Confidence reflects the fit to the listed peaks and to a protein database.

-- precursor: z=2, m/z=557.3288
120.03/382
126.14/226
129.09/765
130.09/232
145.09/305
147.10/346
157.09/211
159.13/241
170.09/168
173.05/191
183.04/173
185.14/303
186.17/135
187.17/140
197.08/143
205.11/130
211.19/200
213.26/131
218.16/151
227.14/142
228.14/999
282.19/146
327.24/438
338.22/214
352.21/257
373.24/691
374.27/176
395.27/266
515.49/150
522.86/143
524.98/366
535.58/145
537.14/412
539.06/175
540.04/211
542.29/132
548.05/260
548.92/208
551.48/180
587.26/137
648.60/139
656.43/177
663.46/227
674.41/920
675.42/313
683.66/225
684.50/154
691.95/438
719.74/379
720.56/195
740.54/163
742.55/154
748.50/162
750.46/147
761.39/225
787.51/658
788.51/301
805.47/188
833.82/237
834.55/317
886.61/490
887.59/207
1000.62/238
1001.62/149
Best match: INVISTLPEK
Match probability: 99%
Could also be: none
Modified residues: none | Elemental formula: C50H88N12O16 | Mass error: -1.0 ppm | Explained intensity: 42% | Cleavages seen: 7 of 9 | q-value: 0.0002 | Protein match: Alpha-glucan phosphorylase (Ccel_2215, B8I4Q3) | Location: 7-16 | Taxon: Ruminiclostridium cellulolyticum
What each peak is:
147.10 y1
373.24 y3
587.26 y5
674.41 y6
787.51 y7
886.61 y8
1000.62 y9
228.14 b2
327.24 b3
129.09 y1-H2O
656.43 y6-H2O
211.19 b2-NH3
374.27 y3 iso1
675.42 y6 iso1
788.51 y7 iso1
887.59 y8 iso1
1001.62 y9 iso1

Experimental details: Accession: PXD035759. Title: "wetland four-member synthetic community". A four-species synthetic wetland community (cellulolytic fermenter, sulfate reducer, hydrogenotrophic and acetoclastic methanogens) was grown on cellulose for 7 days, with or without daily sulfate addition, to study cross-feeding and the response to sulfate intrusion. Recorded for this sample: organism: Ruminiclostridium cellulolyticum + Desulfovibrio vulgaris + Methanospirillum hungatei + Methanosaeta concilii; strain: H10 + Hildenborough + JF-1 + GP6; material: cells (quad-culture cell pellet); medium: modified VM medium with 10 g/L cellulose. Protease: trypsin. MS/MS on LTQ Orbitrap Elite, fragmentation by HCD. Fragment masses are of low resolution, good to about 0.5 m/z.